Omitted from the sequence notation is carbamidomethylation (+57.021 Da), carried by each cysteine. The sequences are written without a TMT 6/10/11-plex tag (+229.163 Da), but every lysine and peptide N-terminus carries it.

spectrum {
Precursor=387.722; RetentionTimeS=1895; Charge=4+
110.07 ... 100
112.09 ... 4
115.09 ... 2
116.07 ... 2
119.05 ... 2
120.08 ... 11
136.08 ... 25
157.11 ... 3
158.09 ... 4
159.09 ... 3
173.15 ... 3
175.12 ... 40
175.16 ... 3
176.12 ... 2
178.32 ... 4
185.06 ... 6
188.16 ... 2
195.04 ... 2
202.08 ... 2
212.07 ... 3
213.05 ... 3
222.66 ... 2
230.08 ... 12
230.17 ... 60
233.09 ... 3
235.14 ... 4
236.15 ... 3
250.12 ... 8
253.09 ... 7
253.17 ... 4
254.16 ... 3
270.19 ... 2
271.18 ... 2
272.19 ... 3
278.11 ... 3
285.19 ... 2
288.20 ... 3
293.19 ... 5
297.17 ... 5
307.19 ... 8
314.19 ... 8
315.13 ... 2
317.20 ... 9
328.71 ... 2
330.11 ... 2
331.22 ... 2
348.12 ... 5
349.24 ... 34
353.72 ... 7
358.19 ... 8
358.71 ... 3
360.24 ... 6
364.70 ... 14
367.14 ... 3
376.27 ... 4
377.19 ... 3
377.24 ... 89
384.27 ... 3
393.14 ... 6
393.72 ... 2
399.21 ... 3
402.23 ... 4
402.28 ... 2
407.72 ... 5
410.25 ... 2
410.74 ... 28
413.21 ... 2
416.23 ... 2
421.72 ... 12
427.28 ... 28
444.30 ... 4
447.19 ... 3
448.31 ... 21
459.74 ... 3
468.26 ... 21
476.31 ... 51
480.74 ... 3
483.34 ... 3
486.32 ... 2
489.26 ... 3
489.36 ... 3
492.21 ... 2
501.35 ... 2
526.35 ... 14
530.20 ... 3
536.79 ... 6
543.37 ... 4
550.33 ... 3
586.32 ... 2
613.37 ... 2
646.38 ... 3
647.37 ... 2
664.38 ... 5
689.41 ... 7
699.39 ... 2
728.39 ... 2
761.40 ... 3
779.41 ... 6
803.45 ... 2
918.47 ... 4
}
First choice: FVHDNYVIRR - firm
Modified residues: only the fixed ones; Chemical formula: C68[13C]4H111N20[15N]O17; Matched intensity: 81%; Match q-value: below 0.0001; Protein match: Carbamoyl-phosphate synthase [ammonia], mitochondrial (CPS1, P31327); Position in protein: 1445-1454; Measured neutral mass: 1546.859 Da; Order not fixed by the main ion series: none
Peak identities:
  110.07 imm. H
  377.24 b1
  230.17 whole tag
  476.31 b2
  175.12 y1
  349.24 a1
  410.74 y6 2+
  427.28 y3-NH3
  136.08 imm. Y
  468.26 y7 2+
  448.31 a2
  364.70 b4 2+
  526.35 y4-NH3
  421.72 b5 2+
  230.08 DN internal
  120.08 imm. F
  314.19 y2-NH3
  250.12 NY-CO internal
  307.19 b3 2+
  358.19 y8 3+
  353.72 y5 2+
  253.09 HD internal
  689.41 y5-NH3
  393.14 DNY internal
  536.79 y8 2+
  112.09 imm. R-NH3
  444.30 y3
  543.37 y4
  918.47 y7-NH3
  402.23 y6-NH3 2+
  158.09 y1-NH3
  272.19 y4 2+
  157.11 y1-H2O
  278.11 NY internal
  459.74 y7-NH3 2+
  367.14 HDN internal
  530.20 HDNY internal
  236.15 y5 3+
  803.45 y6-NH3
  413.21 b5-NH3 2+
  331.22 y2
  176.12 y1 13C
  222.66 y3 2+
  586.32 y9 2+
  492.21 DNYV internal
  613.37 b3
  270.19 IR internal
  728.39 b4
  202.08 DN-CO internal

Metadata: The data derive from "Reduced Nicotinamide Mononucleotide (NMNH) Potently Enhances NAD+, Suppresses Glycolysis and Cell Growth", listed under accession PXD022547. The sample comes from Homo sapiens. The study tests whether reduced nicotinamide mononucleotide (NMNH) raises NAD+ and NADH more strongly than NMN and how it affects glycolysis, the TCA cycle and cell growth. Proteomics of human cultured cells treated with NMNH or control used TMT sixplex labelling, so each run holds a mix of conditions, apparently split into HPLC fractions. The sample: material: cultured cells. Protease: trypsin. Fragment spectra were generated by HCD and measured on Orbitrap Fusion Lumos.